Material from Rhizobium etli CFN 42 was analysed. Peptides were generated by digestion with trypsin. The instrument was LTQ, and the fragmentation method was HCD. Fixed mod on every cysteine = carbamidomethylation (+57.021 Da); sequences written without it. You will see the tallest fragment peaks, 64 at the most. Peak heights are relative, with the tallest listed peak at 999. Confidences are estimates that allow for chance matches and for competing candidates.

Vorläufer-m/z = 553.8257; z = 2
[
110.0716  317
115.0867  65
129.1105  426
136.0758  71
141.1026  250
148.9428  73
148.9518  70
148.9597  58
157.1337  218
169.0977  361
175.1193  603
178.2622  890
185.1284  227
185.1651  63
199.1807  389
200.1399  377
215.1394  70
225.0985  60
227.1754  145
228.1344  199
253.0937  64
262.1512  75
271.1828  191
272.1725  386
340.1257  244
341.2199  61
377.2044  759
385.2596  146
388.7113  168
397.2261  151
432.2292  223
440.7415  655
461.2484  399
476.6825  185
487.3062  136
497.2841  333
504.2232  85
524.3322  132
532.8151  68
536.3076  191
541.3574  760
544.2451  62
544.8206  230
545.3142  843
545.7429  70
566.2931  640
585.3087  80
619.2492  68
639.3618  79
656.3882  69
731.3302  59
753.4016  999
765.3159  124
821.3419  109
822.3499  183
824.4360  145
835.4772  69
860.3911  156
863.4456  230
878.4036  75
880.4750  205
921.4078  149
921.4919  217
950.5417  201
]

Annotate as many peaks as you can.
175.1193 = y1, 272.1725 = y2, 541.3574 = y4, 271.1828 = y4²⁺, 656.3882 = y5, 397.2261 = y6²⁺, 880.4750 = y7, 440.7415 = y7²⁺, 497.2841 = y8²⁺, 227.1754 = b2, 566.2931 = b5, 835.4772 = b7, 524.3322 = y4-NH3, 639.3618 = y5-NH3, 388.7113 = y6-NH3²⁺, 863.4456 = y7-NH3, 432.2292 = y7-NH3²⁺, 199.1807 = a2, 544.8206 = p-H2O²⁺, 545.3142 = p-NH3²⁺, 225.0985 = int(SH), 253.0937 = int(HD), 340.1257 = int(SHD), 110.0716 = Imm-H

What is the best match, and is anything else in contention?
LLSHDLRPR
Assignment confidence: 99%
Alternatives: n/a